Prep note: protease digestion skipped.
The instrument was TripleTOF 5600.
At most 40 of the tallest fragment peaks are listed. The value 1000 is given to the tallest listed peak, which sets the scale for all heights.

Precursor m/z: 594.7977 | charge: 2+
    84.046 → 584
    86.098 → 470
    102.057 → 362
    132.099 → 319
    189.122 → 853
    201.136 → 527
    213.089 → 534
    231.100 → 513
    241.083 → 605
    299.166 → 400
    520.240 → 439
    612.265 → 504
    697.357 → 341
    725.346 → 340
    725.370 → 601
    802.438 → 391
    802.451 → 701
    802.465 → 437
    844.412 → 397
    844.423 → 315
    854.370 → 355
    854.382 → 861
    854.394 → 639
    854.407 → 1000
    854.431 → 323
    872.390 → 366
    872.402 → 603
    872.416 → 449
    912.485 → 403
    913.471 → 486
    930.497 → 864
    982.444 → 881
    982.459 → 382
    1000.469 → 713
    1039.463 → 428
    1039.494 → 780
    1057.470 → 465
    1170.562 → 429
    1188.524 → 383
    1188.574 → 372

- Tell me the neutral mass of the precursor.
  Multiplying (m/z − 1.00728) by 2 gives a neutral mass of 1187.581 Da.

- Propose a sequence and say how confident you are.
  {"EEQSRLEQGL": 0.99}

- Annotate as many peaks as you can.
  86.098 (L/I immonium); 189.122 (y2); 231.100 (a2); 241.083 (b2-H2O); 520.240 (b9-H2O^2+); 612.265 (b5-H2O); 725.346 (b6-H2O); 802.438 (y7); 844.412 (a7); 854.394 (b7-H2O); 872.416 (b7); 912.485 (y8-H2O); 913.471 (y8-NH3); 930.497 (y8); 982.459 (b8-H2O); 1000.469 (b8); 1039.494 (b9-H2O); 1057.470 (b9); 1188.574 (precursor)